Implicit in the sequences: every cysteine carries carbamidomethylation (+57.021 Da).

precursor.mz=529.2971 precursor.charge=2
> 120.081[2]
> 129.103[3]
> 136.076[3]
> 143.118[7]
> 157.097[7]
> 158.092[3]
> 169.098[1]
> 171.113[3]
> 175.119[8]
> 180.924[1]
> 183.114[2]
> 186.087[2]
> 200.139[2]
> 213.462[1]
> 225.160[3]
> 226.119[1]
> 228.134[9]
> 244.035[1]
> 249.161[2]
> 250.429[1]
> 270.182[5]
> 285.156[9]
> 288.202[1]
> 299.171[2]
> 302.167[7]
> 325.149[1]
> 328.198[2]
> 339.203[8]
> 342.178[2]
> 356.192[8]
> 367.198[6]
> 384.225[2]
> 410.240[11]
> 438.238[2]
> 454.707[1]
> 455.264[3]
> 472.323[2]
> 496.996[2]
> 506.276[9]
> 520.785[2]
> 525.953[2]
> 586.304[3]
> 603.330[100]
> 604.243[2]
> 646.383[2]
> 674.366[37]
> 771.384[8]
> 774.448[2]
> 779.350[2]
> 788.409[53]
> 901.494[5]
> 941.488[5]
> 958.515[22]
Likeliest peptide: VGLNAPSMLR - firm, 99%
Formula: C45H80N14O13S
Precursor mass error: +4.4 ppm
Backbone bonds with an ion: 8 of 9
From protein: DDB1- and CUL4-associated factor 4-like protein 2 (DCAF4L2, Q8NA75)
Stretches of unproven order: S7-M8
Matched peaks:
m/z 129.103: a2
m/z 143.118: int(GL-CO)
m/z 157.097: b2
m/z 158.092: y1-NH3
m/z 169.098: int(AP)
m/z 171.113: int(GL)
m/z 175.119: y1
m/z 186.087: int(NA)
m/z 200.139: int(LN-CO)
m/z 228.134: int(LN)
m/z 270.182: b3
m/z 285.156: int(GLN)
m/z 288.202: y2
m/z 299.171: int(LNA)
m/z 302.167: y5 2+
m/z 356.192: int(GLNA)
m/z 367.198: b4-NH3
m/z 384.225: b4
m/z 438.238: b5-NH3
m/z 455.264: b5
m/z 506.276: y4
m/z 520.785: prec-NH3 2+
m/z 586.304: y5-NH3
m/z 603.330: y5
m/z 674.366: y6
m/z 771.384: y7-NH3
m/z 788.409: y7
m/z 901.494: y8
m/z 941.488: y9-NH3
m/z 958.515: y9

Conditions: Sample origin: Homo sapiens. Proteins were subjected to digestion with trypsin. Precursor fragmentation: HCD.